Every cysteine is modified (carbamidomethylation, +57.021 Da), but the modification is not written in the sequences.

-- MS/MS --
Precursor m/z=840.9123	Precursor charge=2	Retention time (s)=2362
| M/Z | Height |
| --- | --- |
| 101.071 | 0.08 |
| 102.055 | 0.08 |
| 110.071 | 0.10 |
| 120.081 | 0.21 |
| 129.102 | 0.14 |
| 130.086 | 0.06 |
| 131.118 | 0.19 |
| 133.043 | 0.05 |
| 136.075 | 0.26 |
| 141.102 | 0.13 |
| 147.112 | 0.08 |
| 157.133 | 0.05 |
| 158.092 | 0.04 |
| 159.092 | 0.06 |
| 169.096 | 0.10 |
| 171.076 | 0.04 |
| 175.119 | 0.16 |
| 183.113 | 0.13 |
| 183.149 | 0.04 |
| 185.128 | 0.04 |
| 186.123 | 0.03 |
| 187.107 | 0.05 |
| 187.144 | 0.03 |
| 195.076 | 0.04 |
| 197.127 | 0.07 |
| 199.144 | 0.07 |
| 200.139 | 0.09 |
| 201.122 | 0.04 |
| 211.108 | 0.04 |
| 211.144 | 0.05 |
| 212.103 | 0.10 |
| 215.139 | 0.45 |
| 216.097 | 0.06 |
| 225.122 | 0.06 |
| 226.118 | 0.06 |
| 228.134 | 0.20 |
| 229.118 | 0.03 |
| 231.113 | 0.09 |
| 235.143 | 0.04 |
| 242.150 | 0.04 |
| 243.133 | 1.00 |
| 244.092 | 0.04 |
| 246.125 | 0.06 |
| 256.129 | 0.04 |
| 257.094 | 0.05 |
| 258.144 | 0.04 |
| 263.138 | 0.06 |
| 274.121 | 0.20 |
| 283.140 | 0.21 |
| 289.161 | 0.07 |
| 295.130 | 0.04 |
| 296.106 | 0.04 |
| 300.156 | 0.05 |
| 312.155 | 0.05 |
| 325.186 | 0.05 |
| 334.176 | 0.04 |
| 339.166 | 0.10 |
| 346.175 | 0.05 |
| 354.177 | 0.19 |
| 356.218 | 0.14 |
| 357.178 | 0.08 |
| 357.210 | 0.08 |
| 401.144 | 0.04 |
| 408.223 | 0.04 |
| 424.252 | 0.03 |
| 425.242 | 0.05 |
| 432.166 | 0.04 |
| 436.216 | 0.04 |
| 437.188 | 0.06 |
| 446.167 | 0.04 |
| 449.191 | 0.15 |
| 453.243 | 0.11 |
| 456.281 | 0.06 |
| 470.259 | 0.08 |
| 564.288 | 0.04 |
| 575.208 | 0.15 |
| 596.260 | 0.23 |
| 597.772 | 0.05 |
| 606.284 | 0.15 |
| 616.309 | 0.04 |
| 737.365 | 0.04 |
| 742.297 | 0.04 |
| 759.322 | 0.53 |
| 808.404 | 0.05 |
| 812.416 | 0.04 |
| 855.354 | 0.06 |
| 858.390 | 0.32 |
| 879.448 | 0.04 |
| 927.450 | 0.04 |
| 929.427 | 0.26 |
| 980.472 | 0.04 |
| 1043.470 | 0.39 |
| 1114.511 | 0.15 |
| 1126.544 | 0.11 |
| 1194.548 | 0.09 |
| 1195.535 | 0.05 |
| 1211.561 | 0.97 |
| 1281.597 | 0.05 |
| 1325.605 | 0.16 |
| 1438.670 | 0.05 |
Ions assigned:
| m/z | ion |
|---|---|
| 175.12 | y1 |
| 289.16 | y2 |
| 449.19 | y3 |
| 596.26 | y4 |
| 759.32 | y5 |
| 858.39 | y6 |
| 929.43 | y7 |
| 1043.47 | y8 |
| 1114.51 | y9 |
| 1211.56 | y10 |
| 606.28 | y10^2 |
| 1325.61 | y11 |
| 243.13 | b2 |
| 356.22 | b3 |
| 470.26 | b4 |
| 158.09 | y1-17 |
| 432.17 | y3-17 |
| 742.30 | y5-17 |
| 597.77 | y10-17^2 |
| 225.12 | b2-18 |
| 215.14 | a2 |
| 141.10 | int PA-28 |
| 169.10 | int PA |
| 200.14 | int LN-28 |
| 212.10 | int NP |
| 228.13 | int LN |
| 235.14 | int VY-28 |
| 263.14 | int VY |
| 283.14 | int NPA |
| 325.19 | int LNP |
| 334.18 | int AVY |
| 339.17 | int ELN-18 |
| 354.18 | int PANA |
| 357.18 | int ELN |
| 453.24 | int PANAV |
| 616.31 | int PANAVY |
| 102.06 | imm. E |
| 120.08 | imm. F |
| 133.04 | imm. C(cam) |
| 136.08 | imm. Y |
Assignment: IELNPANAVYFCNR 99%
Modified residues: only the fixed ones
Molecular formula: C74H113N21O22S
Calculated monoisotopic mass: 1679.8090 Da
Cleavages seen: 12 of 13
Species: Homo sapiens
Residues the ladder does not order: I1-E2

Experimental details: The sample material stems from Homo sapiens. Acquired with HCD fragmentation.